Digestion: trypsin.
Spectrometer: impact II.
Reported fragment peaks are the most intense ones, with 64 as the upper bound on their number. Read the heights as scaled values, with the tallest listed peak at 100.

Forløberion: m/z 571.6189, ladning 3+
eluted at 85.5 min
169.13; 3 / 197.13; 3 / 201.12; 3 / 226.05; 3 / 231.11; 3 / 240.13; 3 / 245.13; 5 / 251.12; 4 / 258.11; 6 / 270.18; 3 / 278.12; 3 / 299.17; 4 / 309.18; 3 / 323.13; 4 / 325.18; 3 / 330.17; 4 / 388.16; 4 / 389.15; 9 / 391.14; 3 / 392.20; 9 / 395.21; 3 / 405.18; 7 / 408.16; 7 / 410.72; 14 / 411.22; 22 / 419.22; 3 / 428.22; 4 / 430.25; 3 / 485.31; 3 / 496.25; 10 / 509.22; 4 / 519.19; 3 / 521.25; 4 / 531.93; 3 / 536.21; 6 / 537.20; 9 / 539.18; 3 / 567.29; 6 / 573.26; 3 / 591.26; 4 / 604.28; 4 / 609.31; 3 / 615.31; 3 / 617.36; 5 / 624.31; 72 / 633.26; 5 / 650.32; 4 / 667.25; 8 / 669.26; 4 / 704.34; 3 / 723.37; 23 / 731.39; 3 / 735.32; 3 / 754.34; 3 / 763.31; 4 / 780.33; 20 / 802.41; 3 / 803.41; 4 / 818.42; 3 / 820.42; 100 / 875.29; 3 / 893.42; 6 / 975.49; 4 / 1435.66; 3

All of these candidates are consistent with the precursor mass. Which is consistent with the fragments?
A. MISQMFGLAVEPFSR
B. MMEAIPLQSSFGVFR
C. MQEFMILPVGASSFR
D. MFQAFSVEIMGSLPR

C, i.e. MQEFMILPVGASSFR.

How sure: very high
Ions assigned:
m/z 496.25: y4
m/z 567.29: y5
m/z 624.31: y6
m/z 723.37: y7
m/z 820.42: y8
m/z 410.72: y8(2+)
m/z 389.15: b3
m/z 536.21: b4
m/z 667.25: b5
m/z 780.33: b6
m/z 893.42: b7
m/z 802.41: y8-H2O
m/z 803.41: y8-NH3
m/z 519.19: b4-NH3
m/z 763.31: b6-NH3
m/z 258.11: int. QE
m/z 325.18: int. PVGA
m/z 392.20: int. FMI
m/z 408.16: int. EFM